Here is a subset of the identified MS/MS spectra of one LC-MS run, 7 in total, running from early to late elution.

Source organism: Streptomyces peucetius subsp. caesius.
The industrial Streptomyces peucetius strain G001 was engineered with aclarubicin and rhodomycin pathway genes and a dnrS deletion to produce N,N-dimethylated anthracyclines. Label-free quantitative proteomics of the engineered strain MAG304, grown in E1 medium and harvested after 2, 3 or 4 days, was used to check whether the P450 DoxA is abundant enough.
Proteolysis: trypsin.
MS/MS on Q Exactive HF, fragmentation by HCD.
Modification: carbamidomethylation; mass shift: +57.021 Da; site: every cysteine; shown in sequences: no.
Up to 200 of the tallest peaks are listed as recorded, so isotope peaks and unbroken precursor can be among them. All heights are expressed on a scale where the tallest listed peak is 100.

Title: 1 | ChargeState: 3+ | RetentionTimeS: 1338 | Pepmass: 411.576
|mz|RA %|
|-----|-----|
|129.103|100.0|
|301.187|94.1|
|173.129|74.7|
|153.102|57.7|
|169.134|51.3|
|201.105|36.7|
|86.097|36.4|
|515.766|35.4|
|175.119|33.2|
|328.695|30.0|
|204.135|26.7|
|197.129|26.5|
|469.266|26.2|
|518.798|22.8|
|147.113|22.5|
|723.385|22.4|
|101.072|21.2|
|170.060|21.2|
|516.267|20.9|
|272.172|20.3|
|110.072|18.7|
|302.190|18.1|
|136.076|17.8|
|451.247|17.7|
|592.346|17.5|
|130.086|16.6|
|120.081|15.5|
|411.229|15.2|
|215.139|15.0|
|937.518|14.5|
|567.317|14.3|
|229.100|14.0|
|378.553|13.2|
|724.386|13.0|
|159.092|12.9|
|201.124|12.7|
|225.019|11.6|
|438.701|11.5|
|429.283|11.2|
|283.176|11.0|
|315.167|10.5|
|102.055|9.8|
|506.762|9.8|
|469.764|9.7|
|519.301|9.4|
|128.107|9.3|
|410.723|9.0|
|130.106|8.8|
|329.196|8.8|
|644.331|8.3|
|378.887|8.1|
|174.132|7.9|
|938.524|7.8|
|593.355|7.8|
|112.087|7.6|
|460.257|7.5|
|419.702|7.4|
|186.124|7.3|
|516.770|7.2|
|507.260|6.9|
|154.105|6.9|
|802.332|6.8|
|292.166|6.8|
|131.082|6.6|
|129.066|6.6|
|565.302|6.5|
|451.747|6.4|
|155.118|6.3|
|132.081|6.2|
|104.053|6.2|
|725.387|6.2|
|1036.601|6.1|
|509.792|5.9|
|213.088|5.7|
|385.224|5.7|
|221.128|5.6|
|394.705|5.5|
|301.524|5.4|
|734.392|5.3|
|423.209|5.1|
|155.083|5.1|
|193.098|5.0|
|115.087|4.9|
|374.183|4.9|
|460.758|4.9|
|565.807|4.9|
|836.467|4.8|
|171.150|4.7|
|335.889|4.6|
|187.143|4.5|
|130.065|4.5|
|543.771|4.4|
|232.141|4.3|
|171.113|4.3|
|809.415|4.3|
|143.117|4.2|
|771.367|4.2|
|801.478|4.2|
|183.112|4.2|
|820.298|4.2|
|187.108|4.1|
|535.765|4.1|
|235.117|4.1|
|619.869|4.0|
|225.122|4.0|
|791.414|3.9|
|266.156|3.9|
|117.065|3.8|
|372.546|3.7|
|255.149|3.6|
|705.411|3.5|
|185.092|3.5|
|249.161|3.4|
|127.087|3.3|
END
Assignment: VPVTLRPHEGK
Conf.: 0.99
Matched peaks:
L/I immonium	86.097
E immonium	102.055
H immonium	110.072
R-NH3 immonium	112.087
y_1-H2O	129.103
y_1-NH3	130.086
y_1-H2O 13C	130.106
y_1	147.113
a_2	169.134
y_2-H2O	186.124
y_2-NH3	187.108
b_2	197.129
y_2	204.135
y_3-H2O	315.167
y_10³⁺	378.553
y_10³⁺ 13C	378.887
y_8-H2O²⁺	460.257
y_8-H2O²⁺ 13C	460.758
y_8²⁺	469.266
y_8²⁺ 13C	469.764
y_9-H2O²⁺	509.792
y_9²⁺	518.798
y_9²⁺ 13C	519.301
y_10²⁺	567.317
y_6	723.385
y_6 13C	724.386
y_6 13C2	725.387
y_7	836.467
y_8	937.518
y_8 13C	938.524
y_9	1036.601

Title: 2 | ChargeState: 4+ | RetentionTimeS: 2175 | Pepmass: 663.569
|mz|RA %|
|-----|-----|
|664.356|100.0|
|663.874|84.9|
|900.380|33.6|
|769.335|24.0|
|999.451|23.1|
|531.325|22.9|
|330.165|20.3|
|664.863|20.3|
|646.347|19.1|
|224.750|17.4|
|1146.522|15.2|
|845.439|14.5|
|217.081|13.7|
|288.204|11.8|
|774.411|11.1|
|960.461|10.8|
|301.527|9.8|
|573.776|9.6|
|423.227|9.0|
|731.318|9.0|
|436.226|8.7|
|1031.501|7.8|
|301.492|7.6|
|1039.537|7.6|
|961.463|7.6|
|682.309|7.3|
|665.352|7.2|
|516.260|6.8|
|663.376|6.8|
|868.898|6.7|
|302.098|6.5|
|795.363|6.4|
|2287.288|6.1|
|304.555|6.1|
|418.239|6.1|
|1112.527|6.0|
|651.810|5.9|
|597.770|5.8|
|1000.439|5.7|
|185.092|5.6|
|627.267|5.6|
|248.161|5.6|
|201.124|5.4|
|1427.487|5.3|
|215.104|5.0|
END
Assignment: NGEGVHHIAFGTADVDADAQDIRDK
Conf.: 0.90
Matched peaks:
internal DAD	302.098
y_3	418.239
y_7²⁺	423.227
y_9²⁺	516.260
y_4	531.325
y_10²⁺	573.776
y_5	646.347
b_7	731.318
y_6	774.411
y_15²⁺	795.363
y_7	845.439
y_16²⁺	868.898
y_8	960.461
y_8 13C	961.463
y_9	1031.501
y_10	1146.522

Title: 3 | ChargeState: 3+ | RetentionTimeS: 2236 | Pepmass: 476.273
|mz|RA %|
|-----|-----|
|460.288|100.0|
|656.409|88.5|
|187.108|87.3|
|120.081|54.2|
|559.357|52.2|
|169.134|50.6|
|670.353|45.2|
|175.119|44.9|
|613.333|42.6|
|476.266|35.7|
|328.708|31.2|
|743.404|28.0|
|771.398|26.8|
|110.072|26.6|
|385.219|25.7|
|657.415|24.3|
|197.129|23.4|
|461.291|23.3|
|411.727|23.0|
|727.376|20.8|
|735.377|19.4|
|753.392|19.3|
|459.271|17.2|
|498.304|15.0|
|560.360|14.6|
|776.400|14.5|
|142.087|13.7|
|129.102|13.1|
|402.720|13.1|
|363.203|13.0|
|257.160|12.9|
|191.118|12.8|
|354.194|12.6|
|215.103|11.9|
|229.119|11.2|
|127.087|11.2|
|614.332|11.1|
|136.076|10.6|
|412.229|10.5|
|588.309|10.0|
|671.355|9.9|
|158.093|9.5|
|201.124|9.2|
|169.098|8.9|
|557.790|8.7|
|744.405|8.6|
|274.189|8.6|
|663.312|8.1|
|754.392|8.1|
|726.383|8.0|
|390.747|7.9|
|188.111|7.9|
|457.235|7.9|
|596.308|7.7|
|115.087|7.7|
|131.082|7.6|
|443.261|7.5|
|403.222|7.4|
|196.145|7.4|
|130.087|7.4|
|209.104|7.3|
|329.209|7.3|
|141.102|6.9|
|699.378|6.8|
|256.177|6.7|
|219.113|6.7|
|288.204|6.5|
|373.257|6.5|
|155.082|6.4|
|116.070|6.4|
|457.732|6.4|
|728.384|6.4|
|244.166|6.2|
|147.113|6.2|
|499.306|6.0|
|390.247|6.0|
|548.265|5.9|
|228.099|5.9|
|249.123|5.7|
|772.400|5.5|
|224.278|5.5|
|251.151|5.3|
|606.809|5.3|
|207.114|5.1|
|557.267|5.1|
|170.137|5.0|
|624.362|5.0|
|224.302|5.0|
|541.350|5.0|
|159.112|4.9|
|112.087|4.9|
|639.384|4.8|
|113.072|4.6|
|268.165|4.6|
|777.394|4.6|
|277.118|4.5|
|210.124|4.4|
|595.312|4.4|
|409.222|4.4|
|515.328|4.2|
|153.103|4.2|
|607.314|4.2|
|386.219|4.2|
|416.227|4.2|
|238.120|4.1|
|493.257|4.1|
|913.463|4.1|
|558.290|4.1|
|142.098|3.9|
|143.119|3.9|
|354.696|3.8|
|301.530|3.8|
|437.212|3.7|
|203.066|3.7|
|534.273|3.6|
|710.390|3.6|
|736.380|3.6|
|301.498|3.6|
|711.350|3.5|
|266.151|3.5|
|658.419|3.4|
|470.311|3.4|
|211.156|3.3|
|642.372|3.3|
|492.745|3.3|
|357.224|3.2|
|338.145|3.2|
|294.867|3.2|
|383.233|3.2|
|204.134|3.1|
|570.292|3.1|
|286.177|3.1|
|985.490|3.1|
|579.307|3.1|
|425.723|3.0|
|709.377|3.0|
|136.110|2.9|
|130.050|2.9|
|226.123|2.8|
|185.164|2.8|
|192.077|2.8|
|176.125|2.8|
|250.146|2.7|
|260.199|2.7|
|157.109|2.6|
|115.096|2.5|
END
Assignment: RVELDGTPVSVVR
Conf.: 0.99
Matched peaks:
R-NH3 immonium	112.087
b_2-NH3²⁺	120.081
y_1-H2O	157.109
y_1-NH3	158.093
internal VS-CO	159.112
internal VS-H2O	169.098
internal PV-CO	169.134
internal PV-CO 13C	170.137
y_1	175.119
internal VS	187.108
internal VS 13C	188.111
internal PV	197.129
internal VE-CO	201.124
internal VE	229.119
b_2	256.177
y_2-NH3	257.160
internal VSV-H2O	268.165
y_2	274.189
internal VSV	286.177
y_6²⁺	328.708
y_6²⁺ 13C	329.209
a_3	357.224
y_3	373.257
b_3	385.219
b_3 13C	386.219
b_8-H2O²⁺	425.723
y_4-NH3	443.261
y_4	460.288
y_4 13C	461.291
a_4	470.311
b_4	498.304
b_4 13C	499.306
y_5-H2O	541.350
y_5	559.357
y_5 13C	560.360
b_5-NH3	596.308
b_5	613.333
b_5 13C	614.332
y_6-NH3	639.384
y_6	656.409
y_6 13C	657.415
y_6 13C2	658.419
b_6	670.353
b_6 13C	671.355
a_7	743.404
a_7 13C	744.405
b_7-H2O	753.392
b_7-H2O 13C	754.392
b_7	771.398
b_7 13C	772.400
Another precursor seems to contribute: DVVEAHLENCLK, 3+, precursor 476.24. Ions: y_1 147.113, b_2 215.103, y_2 260.199, y_4 534.273, y_5 663.312, y_6 776.400, y_7 913.463

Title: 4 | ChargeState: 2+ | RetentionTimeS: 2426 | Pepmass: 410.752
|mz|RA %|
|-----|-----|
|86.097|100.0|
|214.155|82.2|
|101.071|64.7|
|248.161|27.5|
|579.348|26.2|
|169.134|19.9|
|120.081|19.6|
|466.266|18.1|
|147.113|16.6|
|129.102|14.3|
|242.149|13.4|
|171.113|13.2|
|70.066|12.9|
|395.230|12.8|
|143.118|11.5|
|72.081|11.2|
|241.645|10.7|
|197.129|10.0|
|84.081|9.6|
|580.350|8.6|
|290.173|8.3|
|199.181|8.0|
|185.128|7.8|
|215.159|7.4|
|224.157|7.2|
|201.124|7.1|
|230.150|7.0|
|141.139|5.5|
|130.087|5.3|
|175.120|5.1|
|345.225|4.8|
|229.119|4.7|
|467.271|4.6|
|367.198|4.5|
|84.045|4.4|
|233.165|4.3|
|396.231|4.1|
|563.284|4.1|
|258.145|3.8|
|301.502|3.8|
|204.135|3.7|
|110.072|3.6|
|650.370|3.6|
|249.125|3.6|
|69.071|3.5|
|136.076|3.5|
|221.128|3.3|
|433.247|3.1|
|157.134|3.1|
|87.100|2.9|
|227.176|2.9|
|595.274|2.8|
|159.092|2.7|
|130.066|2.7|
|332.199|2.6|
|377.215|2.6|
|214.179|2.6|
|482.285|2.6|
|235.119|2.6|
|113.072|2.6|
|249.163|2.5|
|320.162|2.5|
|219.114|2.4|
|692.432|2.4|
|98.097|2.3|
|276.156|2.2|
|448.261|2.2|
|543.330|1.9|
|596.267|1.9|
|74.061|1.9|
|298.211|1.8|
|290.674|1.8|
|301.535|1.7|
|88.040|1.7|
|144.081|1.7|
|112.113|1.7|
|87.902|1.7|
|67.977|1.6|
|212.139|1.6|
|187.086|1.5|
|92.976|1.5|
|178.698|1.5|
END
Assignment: IAGIATFK
Conf.: 0.90
Matched peaks:
T immonium	74.061
K-NH3 immonium	84.081
L/I immonium	86.097
L/I immonium 13C	87.100
F immonium	120.081
y_1-H2O	129.102
y_1-NH3	130.087
internal GI-CO	143.118
y_1	147.113
a_2	157.134
internal GI	171.113
b_2	185.128
a_3	214.155
a_3 13C	215.159
internal TF-CO	221.128
b_3	242.149
internal TF	249.125
internal ATF	320.162
y_3-H2O	377.215
y_3	395.230
y_3 13C	396.231
internal IATF	433.247
y_4-H2O	448.261
y_4	466.266
y_4 13C	467.271
y_5	579.348
y_5 13C	580.350

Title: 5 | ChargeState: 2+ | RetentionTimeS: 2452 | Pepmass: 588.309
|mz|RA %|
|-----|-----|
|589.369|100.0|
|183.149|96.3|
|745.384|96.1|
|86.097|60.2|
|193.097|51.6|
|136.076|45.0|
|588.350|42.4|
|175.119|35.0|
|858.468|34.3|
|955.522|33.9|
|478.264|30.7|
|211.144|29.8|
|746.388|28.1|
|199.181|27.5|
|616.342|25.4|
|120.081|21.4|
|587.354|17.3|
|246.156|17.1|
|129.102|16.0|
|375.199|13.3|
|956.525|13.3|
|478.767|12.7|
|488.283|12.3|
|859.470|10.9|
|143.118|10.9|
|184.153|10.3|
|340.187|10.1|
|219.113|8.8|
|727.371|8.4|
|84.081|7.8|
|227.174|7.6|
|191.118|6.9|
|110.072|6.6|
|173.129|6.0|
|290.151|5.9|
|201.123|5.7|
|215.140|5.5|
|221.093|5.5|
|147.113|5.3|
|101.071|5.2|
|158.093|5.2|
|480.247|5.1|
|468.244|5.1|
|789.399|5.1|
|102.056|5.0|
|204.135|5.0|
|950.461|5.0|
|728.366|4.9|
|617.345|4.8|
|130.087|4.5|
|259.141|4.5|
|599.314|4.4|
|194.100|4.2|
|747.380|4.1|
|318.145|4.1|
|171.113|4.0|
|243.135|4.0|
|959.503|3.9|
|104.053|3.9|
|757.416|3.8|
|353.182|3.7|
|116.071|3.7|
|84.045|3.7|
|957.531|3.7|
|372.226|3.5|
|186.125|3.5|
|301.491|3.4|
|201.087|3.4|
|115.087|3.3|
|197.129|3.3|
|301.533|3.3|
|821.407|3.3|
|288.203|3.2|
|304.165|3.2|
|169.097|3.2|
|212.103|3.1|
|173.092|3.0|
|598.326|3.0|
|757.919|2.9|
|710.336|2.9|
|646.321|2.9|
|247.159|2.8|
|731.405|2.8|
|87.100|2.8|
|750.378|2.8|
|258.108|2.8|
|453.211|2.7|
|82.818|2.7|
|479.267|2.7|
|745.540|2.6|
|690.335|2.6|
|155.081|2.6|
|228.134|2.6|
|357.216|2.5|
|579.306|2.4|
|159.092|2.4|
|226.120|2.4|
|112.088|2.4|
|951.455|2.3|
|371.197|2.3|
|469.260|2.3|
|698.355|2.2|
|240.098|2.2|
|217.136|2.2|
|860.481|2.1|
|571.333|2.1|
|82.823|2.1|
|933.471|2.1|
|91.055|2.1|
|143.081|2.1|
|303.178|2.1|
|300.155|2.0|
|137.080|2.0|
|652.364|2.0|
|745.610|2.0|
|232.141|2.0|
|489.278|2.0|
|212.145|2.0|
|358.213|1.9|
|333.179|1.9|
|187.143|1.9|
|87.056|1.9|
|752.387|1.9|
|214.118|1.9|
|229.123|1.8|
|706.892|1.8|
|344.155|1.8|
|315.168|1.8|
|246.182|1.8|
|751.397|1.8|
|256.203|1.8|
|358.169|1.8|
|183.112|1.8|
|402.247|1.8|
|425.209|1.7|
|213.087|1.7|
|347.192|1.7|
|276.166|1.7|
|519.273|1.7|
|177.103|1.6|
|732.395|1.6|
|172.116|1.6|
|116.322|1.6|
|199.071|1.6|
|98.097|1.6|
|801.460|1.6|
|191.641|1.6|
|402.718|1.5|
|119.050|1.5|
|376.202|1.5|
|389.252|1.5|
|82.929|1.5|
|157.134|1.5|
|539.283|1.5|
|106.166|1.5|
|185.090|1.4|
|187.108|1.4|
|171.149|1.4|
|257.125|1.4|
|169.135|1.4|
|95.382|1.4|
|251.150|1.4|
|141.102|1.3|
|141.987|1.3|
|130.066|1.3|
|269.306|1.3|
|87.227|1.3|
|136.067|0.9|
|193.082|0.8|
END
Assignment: GYPIEQLAER
Conf.: 0.99
Matched peaks:
E-H2O immonium	84.045
L/I immonium	86.097
L/I immonium 13C	87.100
Q immonium	101.071
E immonium	102.056
R-NH3 immonium	112.088
Y immonium	136.076
Y immonium 13C	137.080
y_1-NH3	158.093
internal AE-CO	173.092
y_1	175.119
internal PI-CO	183.149
internal PI-CO 13C	184.153
a_2	193.097
a_2 13C	194.100
internal AE	201.087
internal PI	211.144
internal IE-CO	215.140
b_2	221.093
internal EQ-H2O	240.098
internal IE	243.135
internal EQ	258.108
a_3	290.151
y_2	304.165
b_3	318.145
internal PIE	340.187
y_3-NH3	358.169
y_3	375.199
y_3 13C	376.202
internal PIEQ	468.244
y_8-H2O²⁺	469.260
y_8²⁺	478.264
y_8²⁺ 13C	478.767
y_8²⁺ 13C2	479.267
y_4	488.283
precursor-H2O²⁺	579.306
y_5-H2O	598.326
y_5-NH3	599.314
y_5	616.342
y_5 13C	617.345
internal PIEQLA	652.364
y_6-H2O	727.371
y_6	745.384
y_6 13C	746.388
y_7	858.468
y_7 13C	859.470
y_7 13C2	860.481
y_8	955.522
y_8 13C	956.525
y_8 13C2	957.531
Another precursor seems to contribute: LIEAGNVFEGK, 2+, precursor 588.82. Ions: y_1 147.113, y_2 204.135, b_2 227.174, y_3 333.179, y_4 480.247, y_7 750.378, y_9 950.461

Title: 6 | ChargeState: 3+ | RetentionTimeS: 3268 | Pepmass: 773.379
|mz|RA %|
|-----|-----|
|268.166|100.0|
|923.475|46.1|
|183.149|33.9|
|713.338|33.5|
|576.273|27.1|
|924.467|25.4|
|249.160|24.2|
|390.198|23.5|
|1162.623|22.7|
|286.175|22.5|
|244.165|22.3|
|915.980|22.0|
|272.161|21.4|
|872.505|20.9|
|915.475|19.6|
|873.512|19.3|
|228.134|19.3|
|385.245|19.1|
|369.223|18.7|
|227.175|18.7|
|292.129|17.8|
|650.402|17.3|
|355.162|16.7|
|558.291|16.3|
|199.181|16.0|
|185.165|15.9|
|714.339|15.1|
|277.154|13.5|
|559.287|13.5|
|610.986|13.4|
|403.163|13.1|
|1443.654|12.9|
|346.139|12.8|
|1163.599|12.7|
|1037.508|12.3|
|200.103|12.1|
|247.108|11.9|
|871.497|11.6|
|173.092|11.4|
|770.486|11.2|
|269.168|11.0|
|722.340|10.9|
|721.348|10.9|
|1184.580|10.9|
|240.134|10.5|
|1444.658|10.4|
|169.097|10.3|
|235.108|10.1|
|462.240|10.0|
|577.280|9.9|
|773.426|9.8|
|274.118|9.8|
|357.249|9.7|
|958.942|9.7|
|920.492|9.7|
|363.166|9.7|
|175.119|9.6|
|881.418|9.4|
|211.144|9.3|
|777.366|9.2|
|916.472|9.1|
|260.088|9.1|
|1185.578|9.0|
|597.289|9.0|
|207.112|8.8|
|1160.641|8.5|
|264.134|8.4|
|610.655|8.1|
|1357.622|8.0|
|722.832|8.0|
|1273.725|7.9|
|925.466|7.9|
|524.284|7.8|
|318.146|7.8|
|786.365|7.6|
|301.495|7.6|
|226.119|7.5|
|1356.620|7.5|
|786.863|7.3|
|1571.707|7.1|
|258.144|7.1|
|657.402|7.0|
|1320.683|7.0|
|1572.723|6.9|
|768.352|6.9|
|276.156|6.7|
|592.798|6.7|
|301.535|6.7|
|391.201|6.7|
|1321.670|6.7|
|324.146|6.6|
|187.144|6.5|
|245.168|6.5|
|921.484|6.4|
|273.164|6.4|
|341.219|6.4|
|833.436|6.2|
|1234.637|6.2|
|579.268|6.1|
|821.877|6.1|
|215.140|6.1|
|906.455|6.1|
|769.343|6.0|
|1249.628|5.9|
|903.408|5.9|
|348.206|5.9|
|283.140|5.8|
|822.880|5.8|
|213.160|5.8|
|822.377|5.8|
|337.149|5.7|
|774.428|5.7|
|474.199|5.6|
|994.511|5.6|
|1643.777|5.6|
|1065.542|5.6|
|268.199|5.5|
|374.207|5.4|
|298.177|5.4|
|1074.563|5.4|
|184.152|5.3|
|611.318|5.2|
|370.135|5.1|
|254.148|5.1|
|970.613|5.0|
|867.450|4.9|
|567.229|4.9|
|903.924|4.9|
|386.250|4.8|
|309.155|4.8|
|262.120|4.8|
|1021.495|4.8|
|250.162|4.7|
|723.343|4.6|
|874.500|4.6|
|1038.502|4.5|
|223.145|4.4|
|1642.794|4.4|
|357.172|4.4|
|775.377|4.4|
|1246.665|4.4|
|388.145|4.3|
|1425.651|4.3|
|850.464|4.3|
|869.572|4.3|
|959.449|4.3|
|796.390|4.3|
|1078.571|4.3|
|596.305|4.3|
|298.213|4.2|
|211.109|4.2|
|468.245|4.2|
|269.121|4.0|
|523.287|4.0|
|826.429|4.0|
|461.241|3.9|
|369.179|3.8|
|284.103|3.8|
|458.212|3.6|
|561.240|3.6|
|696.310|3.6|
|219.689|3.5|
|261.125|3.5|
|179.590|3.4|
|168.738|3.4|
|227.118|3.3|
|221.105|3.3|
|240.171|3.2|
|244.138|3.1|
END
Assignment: ATLVQYAGASGDFNPIHWNEK
Conf.: 0.99
Matched peaks:
b_2	173.092
internal AGA	200.103
y_2-H2O	258.144
internal SGD	260.088
b_3-H2O	268.166
b_3-H2O 13C	269.168
y_2	276.156
b_3	286.175
internal YAG	292.129
internal LVQ	341.219
y_5²⁺	357.172
a_4	357.249
internal QYA	363.166
b_4	385.245
b_4 13C	386.250
y_3	390.198
y_3 13C	391.201
y_7²⁺	462.240
internal DFNP	474.199
internal HWNE	567.229
y_4	576.273
y_4 13C	577.280
y_9²⁺	592.798
y_5-NH3	696.310
y_5	713.338
y_5 13C	714.339
y_12²⁺	722.340
y_14-H2O²⁺	777.366
y_14²⁺	786.365
y_14²⁺ 13C	786.863
y_15²⁺	821.877
y_15²⁺ 13C	822.377
y_15²⁺ 13C2	822.880
y_6	826.429
y_16²⁺	903.408
y_7-NH3	906.455
y_7	923.475
y_17-NH3²⁺	958.942
y_17-NH3²⁺ 13C	959.449
y_8	1037.508
y_9	1184.580
y_9 13C	1185.578
y_11	1356.620
y_11 13C	1357.622
y_12-H2O	1425.651
y_12	1443.654
y_12 13C	1444.658
y_14	1571.707
y_14 13C	1572.723

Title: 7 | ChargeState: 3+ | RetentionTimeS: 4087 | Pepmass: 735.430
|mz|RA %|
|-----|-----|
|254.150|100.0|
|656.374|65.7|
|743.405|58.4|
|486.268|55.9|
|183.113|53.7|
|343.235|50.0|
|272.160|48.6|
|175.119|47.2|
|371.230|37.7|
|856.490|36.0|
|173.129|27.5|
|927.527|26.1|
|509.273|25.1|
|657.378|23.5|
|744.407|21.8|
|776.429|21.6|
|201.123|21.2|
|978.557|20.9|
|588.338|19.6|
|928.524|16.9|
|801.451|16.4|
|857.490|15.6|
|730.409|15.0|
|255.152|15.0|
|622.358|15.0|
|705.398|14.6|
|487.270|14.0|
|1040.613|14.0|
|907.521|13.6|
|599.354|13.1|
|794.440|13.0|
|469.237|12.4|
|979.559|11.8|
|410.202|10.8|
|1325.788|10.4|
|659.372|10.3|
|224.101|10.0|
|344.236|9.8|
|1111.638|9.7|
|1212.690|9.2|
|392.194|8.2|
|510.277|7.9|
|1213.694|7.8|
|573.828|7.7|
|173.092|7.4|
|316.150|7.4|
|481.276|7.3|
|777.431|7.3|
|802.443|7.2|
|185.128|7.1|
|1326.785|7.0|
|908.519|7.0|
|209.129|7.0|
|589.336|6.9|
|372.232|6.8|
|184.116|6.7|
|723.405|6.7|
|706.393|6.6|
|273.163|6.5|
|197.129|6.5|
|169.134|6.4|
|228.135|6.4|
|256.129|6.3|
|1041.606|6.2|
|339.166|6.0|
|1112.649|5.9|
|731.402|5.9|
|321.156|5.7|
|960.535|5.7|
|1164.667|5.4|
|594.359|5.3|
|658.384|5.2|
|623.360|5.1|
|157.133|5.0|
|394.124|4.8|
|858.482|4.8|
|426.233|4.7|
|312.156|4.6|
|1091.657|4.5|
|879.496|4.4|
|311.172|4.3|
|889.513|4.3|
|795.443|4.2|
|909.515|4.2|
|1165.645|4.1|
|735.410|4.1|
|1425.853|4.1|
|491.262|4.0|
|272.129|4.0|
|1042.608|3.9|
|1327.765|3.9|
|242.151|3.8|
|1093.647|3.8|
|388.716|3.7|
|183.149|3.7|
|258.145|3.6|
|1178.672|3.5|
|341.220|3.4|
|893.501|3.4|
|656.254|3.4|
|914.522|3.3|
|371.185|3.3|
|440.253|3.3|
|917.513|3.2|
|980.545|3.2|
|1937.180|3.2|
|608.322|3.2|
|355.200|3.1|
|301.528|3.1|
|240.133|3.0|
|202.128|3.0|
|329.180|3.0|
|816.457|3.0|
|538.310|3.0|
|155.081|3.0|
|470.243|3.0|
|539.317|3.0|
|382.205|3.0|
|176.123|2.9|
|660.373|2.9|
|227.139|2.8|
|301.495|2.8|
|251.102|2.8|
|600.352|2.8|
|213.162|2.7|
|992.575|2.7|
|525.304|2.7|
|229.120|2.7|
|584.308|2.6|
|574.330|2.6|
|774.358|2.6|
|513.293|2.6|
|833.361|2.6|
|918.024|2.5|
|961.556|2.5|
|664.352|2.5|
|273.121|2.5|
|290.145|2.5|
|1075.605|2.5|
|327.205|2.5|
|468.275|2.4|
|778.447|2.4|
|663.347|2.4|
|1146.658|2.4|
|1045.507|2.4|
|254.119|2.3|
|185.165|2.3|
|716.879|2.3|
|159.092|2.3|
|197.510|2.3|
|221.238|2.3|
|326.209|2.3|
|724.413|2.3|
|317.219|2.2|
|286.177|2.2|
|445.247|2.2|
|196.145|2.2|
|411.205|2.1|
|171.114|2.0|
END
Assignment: VTAVPGPSAVLTALALSGLPVDR
Conf.: 0.99
Matched peaks:
internal PG	155.081
internal AL-CO	157.133
internal VP-CO	169.134
internal AV	171.114
internal TA	173.092
a_2	173.129
y_1	175.119
y_1 13C	176.123
b_2-H2O	183.113
b_2-H2O 13C	184.116
internal AL	185.128
internal VL-CO	185.165
internal VP	197.129
b_2	201.123
b_2 13C	202.128
internal VL	213.162
internal SAV-H2O	240.133
b_3-H2O	254.150
b_3-H2O 13C	255.152
internal PSA	256.129
internal SAV	258.145
b_3	272.160
y_2-NH3	273.121
b_3 13C	273.163
internal LTA	286.177
y_2	290.145
internal PVD	312.156
internal ALSG	329.180
internal PGPS	339.166
a_4	343.235
a_4 13C	344.236
internal PSAV	355.200
b_4	371.230
b_4 13C	372.232
internal PGPSA	410.202
internal PGPSA 13C	411.205
y_4-NH3	469.237
y_4-NH3 13C	470.243
y_4	486.268
y_4 13C	487.270
internal PGPSAV	509.273
internal PGPSAV 13C	510.277
b_6	525.304
a_7	594.359
y_5	599.354
y_5 13C	600.352
b_7	622.358
b_7 13C	623.360
y_6	656.374
y_6 13C	657.378
y_6 13C2	658.384
y_7	743.405
y_7 13C	744.407
y_8	856.490
y_8 13C	857.490
b_10	879.496
y_9	927.527
y_9 13C	928.524
b_11	992.575
y_10	1040.613
b_12-H2O	1075.605
y_11	1111.638
y_11 13C	1112.649
b_13-H2O	1146.658
b_13	1164.667
y_12	1212.690
y_12 13C	1213.694
y_13	1325.788
y_13 13C	1326.785